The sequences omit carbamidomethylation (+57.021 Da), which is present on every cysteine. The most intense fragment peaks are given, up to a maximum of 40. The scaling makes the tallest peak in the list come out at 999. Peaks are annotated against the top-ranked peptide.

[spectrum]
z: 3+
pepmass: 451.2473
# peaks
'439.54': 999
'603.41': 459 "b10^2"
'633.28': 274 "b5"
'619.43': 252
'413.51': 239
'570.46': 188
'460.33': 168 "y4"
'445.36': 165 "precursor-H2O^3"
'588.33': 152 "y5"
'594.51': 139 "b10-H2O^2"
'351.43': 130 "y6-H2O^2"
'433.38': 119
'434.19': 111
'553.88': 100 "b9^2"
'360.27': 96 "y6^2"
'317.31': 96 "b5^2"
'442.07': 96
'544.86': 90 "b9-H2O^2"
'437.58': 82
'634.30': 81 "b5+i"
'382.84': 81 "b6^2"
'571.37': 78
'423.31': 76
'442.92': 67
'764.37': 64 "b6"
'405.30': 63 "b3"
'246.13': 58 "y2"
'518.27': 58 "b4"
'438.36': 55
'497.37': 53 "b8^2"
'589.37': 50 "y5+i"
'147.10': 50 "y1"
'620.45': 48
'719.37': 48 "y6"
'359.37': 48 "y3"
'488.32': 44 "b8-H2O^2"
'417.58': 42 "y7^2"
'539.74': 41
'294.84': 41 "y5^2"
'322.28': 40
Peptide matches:
- KFELDMQTLVK, probability 99%
Modifications: none; Theoretical neutral mass: 1350.7217 Da; Intensity explained: 52%; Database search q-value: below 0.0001

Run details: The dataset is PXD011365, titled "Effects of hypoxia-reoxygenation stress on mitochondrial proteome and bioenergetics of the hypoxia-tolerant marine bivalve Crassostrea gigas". Origin (species): Magallana gigas. Sample details: material: gill mitochondria; extract: phosphoprotein-enriched mitochondrial proteins. The proteins were cleaved with trypsin. MS2 resolution: low (0.5 m/z tolerance).